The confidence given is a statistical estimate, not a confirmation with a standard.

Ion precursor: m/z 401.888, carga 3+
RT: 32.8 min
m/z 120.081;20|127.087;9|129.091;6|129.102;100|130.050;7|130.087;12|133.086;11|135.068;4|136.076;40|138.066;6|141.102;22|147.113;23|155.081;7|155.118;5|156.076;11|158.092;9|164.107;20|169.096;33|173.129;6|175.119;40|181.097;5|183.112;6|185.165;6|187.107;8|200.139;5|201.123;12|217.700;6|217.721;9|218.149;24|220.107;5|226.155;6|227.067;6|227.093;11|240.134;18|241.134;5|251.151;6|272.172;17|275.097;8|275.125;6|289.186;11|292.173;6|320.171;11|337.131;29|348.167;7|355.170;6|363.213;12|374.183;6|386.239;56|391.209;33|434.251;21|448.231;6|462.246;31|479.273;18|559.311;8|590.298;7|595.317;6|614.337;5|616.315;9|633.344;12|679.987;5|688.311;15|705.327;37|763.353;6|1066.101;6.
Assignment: RYAAQDIPAAK (confidence 99%)
Elemental formula: C53H86N16O16
Calculated mass: 1202.6408 Da
Matched intensity: 52%
Bond coverage: 9 of 10
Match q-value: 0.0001
Measured neutral mass: 1202.642 Da
Specificity: one end was not made by the enzyme
Assignments:
- 147.11: y1
- 218.15: y2
- 289.19: y3
- 386.24: y4
- 320.17: b2
- 391.21: b3
- 462.25: b4
- 590.30: b5
- 705.33: b6
- 129.10: y1-H2O
- 130.09: y1-NH3
- 200.14: y2-H2O
- 201.12: y2-NH3
- 374.18: b3-NH3
- 688.31: b6-NH3
- 292.17: a2
- 363.21: a3
- 434.25: a4
- 240.13: int(PAA)
- 136.08: immonium Y

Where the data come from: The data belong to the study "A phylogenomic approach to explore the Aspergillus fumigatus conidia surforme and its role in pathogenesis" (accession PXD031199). Sample details: material: conidial surface peptides (trypsin shaving); medium: potato dextrose agar. The peptides result from digestion with trypsin. Measurements were performed with Q Exactive HF as the instrument.